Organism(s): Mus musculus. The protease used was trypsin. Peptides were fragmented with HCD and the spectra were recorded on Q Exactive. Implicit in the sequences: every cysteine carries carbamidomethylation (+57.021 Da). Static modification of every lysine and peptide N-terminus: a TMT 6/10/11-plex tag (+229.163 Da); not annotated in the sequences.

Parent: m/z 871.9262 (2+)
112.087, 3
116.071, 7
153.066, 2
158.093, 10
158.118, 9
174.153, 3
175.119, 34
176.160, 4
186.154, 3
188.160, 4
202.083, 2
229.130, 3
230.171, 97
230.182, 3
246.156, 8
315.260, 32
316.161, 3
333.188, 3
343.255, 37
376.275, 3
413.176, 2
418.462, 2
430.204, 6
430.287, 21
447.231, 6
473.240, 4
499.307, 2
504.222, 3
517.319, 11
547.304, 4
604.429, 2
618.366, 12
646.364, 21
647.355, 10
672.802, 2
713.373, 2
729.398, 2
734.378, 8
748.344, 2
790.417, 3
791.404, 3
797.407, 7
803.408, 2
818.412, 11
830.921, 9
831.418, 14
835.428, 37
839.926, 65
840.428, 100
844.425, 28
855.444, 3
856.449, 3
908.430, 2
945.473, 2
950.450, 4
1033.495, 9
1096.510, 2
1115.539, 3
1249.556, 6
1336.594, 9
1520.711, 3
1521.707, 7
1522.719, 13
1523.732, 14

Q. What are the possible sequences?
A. LSSEM[Oxidation]N[Deamidated]TSTVNSAR
Estimated probability: 99%

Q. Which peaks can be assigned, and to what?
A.
mz,ion
840.43,prec-CH4SO++ 13C
230.17,intact tag
839.93,prec-CH4SO++
835.43,y(8)
343.26,b(1)
175.12,y(1)
315.26,a(1)
844.43,b(6)-CH4SO
646.36,b(4)
430.29,b(2)
618.37,a(4)
517.32,b(3)
158.09,y(1)-NH3
647.36,y(6)
1336.59,y(13)-CH4SO
1033.50,y(10)-CH4SO
734.38,y(7)
246.16,y(2)
430.20,y(4)-NH3
447.23,y(4)
950.45,y(9)
229.13,y(2)-NH3
112.09,imm(R-NH3)
333.19,y(3)
316.16,y(3)-NH3
499.31,b(3)-H2O
945.47,b(7)-CH4SO
908.43,b(6)
1096.51,b(8)
729.40,b(5)-CH4SO

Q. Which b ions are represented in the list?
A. b1, b2, b3, b4, b6 and b8.